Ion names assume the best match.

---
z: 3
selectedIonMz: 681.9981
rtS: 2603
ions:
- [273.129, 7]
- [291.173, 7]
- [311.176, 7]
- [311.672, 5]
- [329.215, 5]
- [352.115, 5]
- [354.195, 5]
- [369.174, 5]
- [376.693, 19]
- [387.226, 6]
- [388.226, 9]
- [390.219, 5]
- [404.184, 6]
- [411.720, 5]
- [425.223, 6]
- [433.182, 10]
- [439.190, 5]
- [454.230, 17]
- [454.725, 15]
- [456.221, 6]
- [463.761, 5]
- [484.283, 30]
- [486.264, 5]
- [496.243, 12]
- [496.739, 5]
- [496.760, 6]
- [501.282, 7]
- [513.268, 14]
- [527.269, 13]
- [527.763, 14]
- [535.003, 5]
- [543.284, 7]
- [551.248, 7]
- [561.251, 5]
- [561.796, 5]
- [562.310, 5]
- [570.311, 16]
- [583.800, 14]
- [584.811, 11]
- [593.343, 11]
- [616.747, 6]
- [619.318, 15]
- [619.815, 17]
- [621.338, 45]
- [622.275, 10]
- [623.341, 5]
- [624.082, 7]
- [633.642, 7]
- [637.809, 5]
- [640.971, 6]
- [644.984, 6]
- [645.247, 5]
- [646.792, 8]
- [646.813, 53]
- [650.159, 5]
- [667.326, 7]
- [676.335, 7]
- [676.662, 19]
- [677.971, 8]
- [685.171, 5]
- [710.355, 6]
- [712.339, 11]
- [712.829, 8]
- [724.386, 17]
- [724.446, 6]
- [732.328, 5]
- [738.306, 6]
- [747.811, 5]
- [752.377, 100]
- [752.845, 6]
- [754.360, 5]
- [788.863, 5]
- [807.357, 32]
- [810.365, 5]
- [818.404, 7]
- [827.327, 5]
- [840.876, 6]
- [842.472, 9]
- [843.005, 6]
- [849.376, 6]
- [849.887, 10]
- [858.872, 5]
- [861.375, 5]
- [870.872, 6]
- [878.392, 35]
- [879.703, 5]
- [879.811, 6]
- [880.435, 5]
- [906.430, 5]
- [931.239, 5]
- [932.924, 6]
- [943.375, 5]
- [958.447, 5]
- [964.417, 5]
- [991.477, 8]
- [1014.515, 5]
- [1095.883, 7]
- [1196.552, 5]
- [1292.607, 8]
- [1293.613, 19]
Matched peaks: 622.28 (y5) | 807.36 (y7 +GQ) | 404.18 (y7^2) | 878.39 (y8 +A) | 991.48 (y9 +L) | 496.24 (y9^2) | 1292.61 (y12 +PGF) | 646.81 (y12^2) | 712.34 (y13^2 +M) | 484.28 (b4) | 621.34 (b5 +H) | 311.18 (b5^2) | 752.38 (b6 +M) | 376.69 (b6^2) | 425.22 (b7^2 +P) | 527.27 (b9^2 +GF) | 583.80 (b10^2 +L) | 619.32 (b11^2 +A) | 849.38 (b15^2) | 329.22 (y3-H2O) | 732.33 (y6-H2O) | 861.38 (y8-NH3) | 561.25 (y10-NH3^2) | 637.81 (y12-H2O^2) | 840.88 (b15-NH3^2) | 593.34 (a5) | 724.39 (a6) | 676.34 (precursor-NH3^3) | 433.18 (internal-MPGF) | 486.26 (internal-PGFLA) | 543.28 (internal-PGFLAG) | 619.82 (b11^2 isotope)
Proposed peptide: RDVLHMPGFLAGQC[Carbamidomethyl]DLSK
Match confidence: probable, 90%
Alternative assignments: none found
PTMs: carbamidomethylation on C14; Chemical formula: C88H142N26O26S2; Precursor error: -14.9 ppm; Backbone bonds with an ion: 9 of 17; Neutral mass: 2042.972 Da; Order not fixed by the main ion series: R1-L4, G8-F9, G12-Q13, C14-D15, L16-K18

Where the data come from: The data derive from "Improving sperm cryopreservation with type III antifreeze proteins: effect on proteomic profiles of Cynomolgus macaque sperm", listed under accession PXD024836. Recorded for this sample: organism: Macaca fascicularis; material: sperm. Proteolysis was carried out with trypsin. Spectrometer: timsTOF Pro.